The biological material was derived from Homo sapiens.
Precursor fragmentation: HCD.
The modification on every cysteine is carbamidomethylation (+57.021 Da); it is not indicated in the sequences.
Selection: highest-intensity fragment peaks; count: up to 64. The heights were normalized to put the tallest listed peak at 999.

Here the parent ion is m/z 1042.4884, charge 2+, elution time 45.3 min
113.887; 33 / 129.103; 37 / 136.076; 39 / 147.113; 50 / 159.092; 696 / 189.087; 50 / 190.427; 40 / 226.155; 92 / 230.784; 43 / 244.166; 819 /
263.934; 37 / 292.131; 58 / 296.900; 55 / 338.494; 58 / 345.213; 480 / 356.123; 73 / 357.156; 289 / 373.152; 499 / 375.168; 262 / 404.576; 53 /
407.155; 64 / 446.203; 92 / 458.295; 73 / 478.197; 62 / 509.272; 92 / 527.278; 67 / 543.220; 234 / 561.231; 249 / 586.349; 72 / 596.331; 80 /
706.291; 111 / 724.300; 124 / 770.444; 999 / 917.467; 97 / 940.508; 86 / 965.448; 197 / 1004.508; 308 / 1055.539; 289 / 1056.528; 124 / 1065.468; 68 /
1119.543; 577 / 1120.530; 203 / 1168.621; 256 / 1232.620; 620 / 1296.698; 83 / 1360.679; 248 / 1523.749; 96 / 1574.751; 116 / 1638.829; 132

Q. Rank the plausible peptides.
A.
- STWADYQLDSM(+15.99)PSQLTPK (99%)

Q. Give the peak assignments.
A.
y1-18	129.103
immonium Y	136.076
y1	147.113
immonium W	159.092
b2	189.087
y2-18	226.155
y2	244.166
internal YQ	292.131
y3	345.213
b3-18	357.156
internal WAD	373.152
b3	375.168
internal DYQ	407.155
b4	446.203
y4	458.295
internal ADYQ	478.197
b5-18	543.220
b5	561.231
y5	586.349
b6-18	706.291
b6	724.300
y7	770.444
y8	917.467
y9-64	940.508
b8	965.448
y9	1004.508
y10-64	1055.539
y10	1119.543
y11-64	1168.621
y11	1232.620
y12	1360.679
y13	1523.749

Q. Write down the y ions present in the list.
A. y1, y2, y3, y4, y5, y7, y8, y9, y10, y11, y12 and y13.